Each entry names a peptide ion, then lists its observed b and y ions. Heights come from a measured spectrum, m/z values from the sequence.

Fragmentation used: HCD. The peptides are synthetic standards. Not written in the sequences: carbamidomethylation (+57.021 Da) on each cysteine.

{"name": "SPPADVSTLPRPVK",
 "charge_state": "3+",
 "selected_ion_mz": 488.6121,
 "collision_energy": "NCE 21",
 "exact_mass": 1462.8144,
 "peaks": [[147.113, 1, "y1"], [185.092, 16, "b2"], [282.145, 1, "b3"], [298.698, 1, "y5 2+"], [343.234, 1, "y3"], [353.182, 1, "b4"], [355.240, 1, "y6 2+"], [405.763, 1, "y7 2+"], [449.279, 1, "y8 2+"], [468.209, 1, "b5"], [498.814, 1, "y9 2+"], [556.327, 2, "y10 2+"], [591.846, 4, "y11 2+"], [596.388, 4, "y5"], [640.372, 100, "y12 2+"], [654.309, 1, "b7"], [659.362, 1, "b13 2+"], [688.898, 1, "y13 2+"], [709.472, 1, "y6"], [755.357, 1, "b8"], [810.520, 1, "y7"], [868.441, 1, "b9"], [897.552, 1, "y8"], [996.620, 1, "y9"], [1111.647, 1, "y10"]]}

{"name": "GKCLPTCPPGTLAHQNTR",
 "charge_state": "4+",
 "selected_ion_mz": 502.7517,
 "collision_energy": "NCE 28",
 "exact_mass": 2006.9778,
 "peaks": [[175.119, 4, "y1"], [186.124, 2, "b2"], [329.173, 5, "b6 2+"], [346.154, 1, "b3"], [365.528, 3, "y10 3+"], [390.210, 2, "y3"], [397.879, 29, "y11 3+"], [409.188, 6, "b7 2+"], [451.223, 5, "y12 3+"], [457.715, 2, "b8 2+"], [459.238, 7, "b4"], [499.262, 7, "y9 2+"], [517.256, 4, "y14 3+"], [518.268, 4, "y4"], [547.789, 47, "y10 2+"], [596.315, 100, "y11 2+"], [655.327, 6, "y5"], [657.339, 6, "b6"], [676.330, 8, "y12 2+"], [677.336, 6, "b13 2+"], [726.364, 5, "y6"], [817.370, 6, "b7"], [839.448, 3, "y7"], [997.517, 2, "y9"], [1094.570, 4, "y10"]]}

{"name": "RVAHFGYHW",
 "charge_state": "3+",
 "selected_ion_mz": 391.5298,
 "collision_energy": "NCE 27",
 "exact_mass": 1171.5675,
 "peaks": [[205.097, 39, "y1"], [232.640, 58, "b4 2+"], [256.177, 4, "b2"], [306.174, 10, "b5 2+"], [327.214, 100, "b3"], [334.685, 44, "b6 2+"], [342.156, 46, "y2"], [355.158, 12, "y5 2+"], [416.217, 29, "b7 2+"], [423.688, 4, "y6 2+"], [464.273, 100, "b4"], [484.746, 27, "b8 2+"], [505.219, 30, "y3"], [562.241, 49, "y4"], [611.341, 7, "b5"], [668.363, 22, "b6"], [709.309, 51, "y5"], [831.426, 93, "b7"]]}

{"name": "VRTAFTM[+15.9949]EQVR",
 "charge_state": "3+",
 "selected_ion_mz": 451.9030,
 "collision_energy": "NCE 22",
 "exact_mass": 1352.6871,
 "peaks": [[175.119, 13, "y1"], [201.627, 1, "y3 2+"], [256.177, 2, "b2"], [266.148, 2, "y4 2+"], [274.187, 13, "y2"], [338.692, 14, "b6 2+"], [339.666, 29, "y5 2+"], [390.189, 31, "y6 2+"], [402.246, 36, "y3"], [412.210, 15, "b7 2+"], [428.262, 18, "b4"], [463.724, 4, "y7 2+"], [476.731, 8, "b8 2+"], [531.289, 100, "y4"], [540.761, 4, "b9 2+"], [575.330, 60, "b5"], [590.295, 2, "b10 2+"], [676.378, 32, "b6"], [678.324, 34, "y5"], [779.372, 8, "y6"], [823.413, 7, "b7"]]}

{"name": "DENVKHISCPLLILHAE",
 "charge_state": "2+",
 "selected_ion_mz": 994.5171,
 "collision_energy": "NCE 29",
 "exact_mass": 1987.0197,
 "peaks": [[148.060, 36, "y1"], [356.156, 100, "y3"], [359.120, 45, "b3"], [469.241, 36, "y4"], [582.325, 25, "y5"], [703.858, 32, "b12 2+"], [760.401, 42, "b13 2+"], [836.426, 46, "b7"], [885.472, 31, "b15 2+"], [920.991, 47, "b16 2+"], [937.004, 26, "y16 2+"], [1152.608, 32, "y10"], [1402.751, 30, "y12"]]}

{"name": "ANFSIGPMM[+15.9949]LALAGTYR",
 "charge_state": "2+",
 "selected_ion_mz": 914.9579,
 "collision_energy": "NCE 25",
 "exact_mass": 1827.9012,
 "peaks": [[175.119, 3, "y1"], [186.087, 10, "b2"], [333.156, 9, "b3"], [420.188, 9, "b4"], [496.251, 11, "y4"], [533.272, 7, "b5"], [567.289, 8, "y5"], [620.315, 8, "y11 2+"], [648.826, 20, "y12 2+"], [680.373, 9, "y6"], [705.368, 15, "y13 2+"], [748.884, 7, "y14 2+"], [751.410, 9, "y7"], [822.418, 13, "y15 2+"], [864.494, 7, "y8"], [1011.529, 4, "y9"], [1239.622, 39, "y11"], [1296.644, 100, "y12"], [1409.728, 8, "y13"]]}

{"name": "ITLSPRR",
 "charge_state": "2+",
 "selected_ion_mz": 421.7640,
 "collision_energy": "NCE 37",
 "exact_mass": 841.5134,
 "peaks": [[175.119, 100, "y1"], [215.139, 38, "b2"], [258.156, 7, "y4 2+"], [365.222, 65, "y6 2+"], [428.273, 10, "y3"], [515.305, 12, "y4"], [628.389, 7, "y5"], [729.437, 28, "y6"]]}

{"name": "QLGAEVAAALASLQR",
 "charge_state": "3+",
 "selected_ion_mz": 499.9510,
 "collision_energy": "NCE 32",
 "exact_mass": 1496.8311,
 "peaks": [[175.119, 17, "y1"], [242.150, 9, "b2"], [299.171, 2, "b3"], [303.178, 10, "y2"], [370.208, 3, "b4"], [416.262, 12, "y3"], [499.251, 11, "b5"], [500.301, 90, "y10 2+"], [503.294, 77, "y4"], [574.331, 100, "y5"], [598.320, 18, "b6"], [669.357, 21, "b7"], [687.415, 46, "y6"], [740.394, 16, "b8"], [758.452, 19, "y7"], [811.431, 19, "b9"], [829.489, 14, "y8"], [900.526, 6, "y9"]]}

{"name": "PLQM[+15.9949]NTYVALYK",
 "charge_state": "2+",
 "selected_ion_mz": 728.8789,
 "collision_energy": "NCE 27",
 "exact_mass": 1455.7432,
 "peaks": [[147.113, 46, "y1"], [211.144, 45, "b2"], [310.176, 100, "y2"], [339.203, 50, "b3"], [423.260, 25, "y3"], [429.242, 5, "y7 2+"], [486.238, 16, "b4"], [494.297, 44, "y4"], [593.366, 20, "y5"], [600.281, 9, "b5"], [623.810, 71, "y10 2+"], [680.352, 35, "y11 2+"], [701.329, 18, "b6"], [756.429, 17, "y6"], [857.477, 20, "y7"], [864.392, 17, "b7"], [963.460, 26, "b8"], [971.520, 42, "y8"], [1034.498, 38, "b9"], [1118.555, 32, "y9"], [1147.582, 14, "b10"], [1246.614, 29, "y10"]]}

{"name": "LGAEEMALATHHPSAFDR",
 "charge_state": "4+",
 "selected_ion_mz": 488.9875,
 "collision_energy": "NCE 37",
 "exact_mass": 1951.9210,
 "peaks": [[171.113, 8, "b2"], [175.119, 22, "y1"], [242.150, 3, "b3"], [290.146, 1, "y2"], [346.672, 5, "y6 2+"], [371.193, 3, "b4"], [415.201, 9, "y7 2+"], [437.214, 3, "y3"], [483.731, 7, "y8 2+"], [500.235, 5, "b5"], [508.251, 5, "y4"], [534.255, 6, "y9 2+"], [555.268, 2, "b16 3+"], [569.773, 13, "y10 2+"], [595.283, 13, "y5"], [626.315, 11, "y11 2+"], [631.276, 3, "b6"], [661.834, 10, "y12 2+"], [692.336, 100, "y6"], [702.313, 3, "b7"], [727.354, 7, "y13 2+"], [791.875, 1, "y14 2+"], [829.395, 33, "y7"], [856.396, 1, "y15 2+"], [966.454, 9, "y8"], [1067.502, 4, "y9"], [1138.539, 4, "y10"]]}

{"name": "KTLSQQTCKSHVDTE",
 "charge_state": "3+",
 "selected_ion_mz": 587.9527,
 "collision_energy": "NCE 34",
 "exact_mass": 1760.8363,
 "peaks": [[148.060, 74, "y1"], [230.150, 13, "b2"], [249.108, 100, "y2"], [279.666, 3, "b5 2+"], [343.234, 9, "b3"], [343.695, 4, "b6 2+"], [344.151, 5, "y6 2+"], [364.135, 16, "y3"], [394.219, 4, "b7 2+"], [408.198, 2, "y7 2+"], [463.203, 5, "y4"], [488.214, 5, "y8 2+"], [538.737, 5, "y9 2+"], [558.325, 11, "b5"], [581.798, 3, "b10 2+"], [600.262, 10, "y5"], [602.767, 4, "y10 2+"], [650.327, 42, "b11 2+"], [666.796, 6, "y11 2+"], [686.383, 19, "b6"], [687.294, 10, "y6"], [699.862, 30, "b12 2+"], [710.312, 30, "y12 2+"], [757.375, 47, "b13 2+"], [766.854, 33, "y13 2+"], [787.431, 4, "b7"], [807.899, 8, "b14 2+"], [815.389, 8, "y7"], [817.378, 47, "y14 2+"], [947.461, 2, "b8"], [975.420, 10, "y8"], [1075.556, 1, "b9"], [1076.468, 9, "y9"], [1204.526, 1, "y10"]]}

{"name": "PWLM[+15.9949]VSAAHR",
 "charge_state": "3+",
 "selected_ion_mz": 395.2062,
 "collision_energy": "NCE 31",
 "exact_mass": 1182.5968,
 "peaks": [[156.593, 15, "y2 2+"], [175.119, 50, "y1"], [284.139, 37, "b2"], [312.178, 17, "y2"], [383.215, 65, "y3"], [397.223, 41, "b3"], [454.252, 100, "y4"], [541.284, 67, "y5"], [544.259, 50, "b4"], [640.353, 36, "y6"]]}